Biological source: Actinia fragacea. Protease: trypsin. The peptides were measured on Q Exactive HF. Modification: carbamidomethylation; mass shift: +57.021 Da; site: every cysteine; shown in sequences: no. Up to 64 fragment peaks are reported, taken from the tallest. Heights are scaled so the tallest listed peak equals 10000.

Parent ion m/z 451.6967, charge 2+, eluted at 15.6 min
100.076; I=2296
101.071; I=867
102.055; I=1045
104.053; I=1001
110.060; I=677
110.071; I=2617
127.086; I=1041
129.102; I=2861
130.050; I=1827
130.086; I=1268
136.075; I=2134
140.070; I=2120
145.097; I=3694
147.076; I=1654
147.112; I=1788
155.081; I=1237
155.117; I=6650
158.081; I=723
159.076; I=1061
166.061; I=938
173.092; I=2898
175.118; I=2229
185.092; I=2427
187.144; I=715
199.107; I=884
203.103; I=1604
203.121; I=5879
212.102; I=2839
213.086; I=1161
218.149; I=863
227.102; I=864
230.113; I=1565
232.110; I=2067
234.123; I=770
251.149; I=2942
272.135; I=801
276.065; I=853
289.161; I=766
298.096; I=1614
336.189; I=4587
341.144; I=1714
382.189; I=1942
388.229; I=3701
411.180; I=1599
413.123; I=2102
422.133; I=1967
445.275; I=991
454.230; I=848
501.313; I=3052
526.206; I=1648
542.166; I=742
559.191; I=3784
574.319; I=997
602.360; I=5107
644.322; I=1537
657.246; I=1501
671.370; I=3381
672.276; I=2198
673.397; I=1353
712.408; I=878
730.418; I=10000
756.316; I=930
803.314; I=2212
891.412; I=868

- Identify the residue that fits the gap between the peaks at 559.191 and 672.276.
  The spacing comes out at 113.085. That corresponds to leucine or isoleucine (L/I), residue mass 113.084.

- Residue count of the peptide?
  It contains 7 residues.

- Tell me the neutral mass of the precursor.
  By the relation M = (m/z − 1.00728) × 2, M is 901.379 Da.

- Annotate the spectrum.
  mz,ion
101.071,immonium Q
104.053,immonium M
110.071,immonium H
130.050,y1-17
147.076,y1
203.121,a2
422.133,y3
542.166,y4-17
559.191,y4
672.276,y5
756.316,b6
803.314,y6

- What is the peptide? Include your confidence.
  VMIHCDQ, 98%

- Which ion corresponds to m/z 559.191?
  m/z 559.191 is due to y4, that is, the last 4 residues (HCDQ), charge 1+.

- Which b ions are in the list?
  b6.